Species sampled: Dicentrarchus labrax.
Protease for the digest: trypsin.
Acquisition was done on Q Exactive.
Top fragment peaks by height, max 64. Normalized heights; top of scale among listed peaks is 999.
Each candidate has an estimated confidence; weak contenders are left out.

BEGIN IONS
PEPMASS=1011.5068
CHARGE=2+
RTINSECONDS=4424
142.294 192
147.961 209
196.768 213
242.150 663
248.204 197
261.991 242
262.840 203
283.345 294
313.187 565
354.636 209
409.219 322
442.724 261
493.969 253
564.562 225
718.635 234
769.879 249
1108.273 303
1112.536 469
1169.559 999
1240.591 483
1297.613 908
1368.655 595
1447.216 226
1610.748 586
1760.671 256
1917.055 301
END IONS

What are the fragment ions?
y3+ +SFR at 409.219, y9+ at 1112.536, y10+ +G at 1169.559, y11+ +A at 1240.591, y12+ +G at 1297.613, y13+ +A at 1368.655, y15+ +NQ at 1610.748, b2+ +LQ at 242.150, b3+ +A at 313.187

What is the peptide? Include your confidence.
LQAVNQAGAGPYSEQVSFR, confident, 99%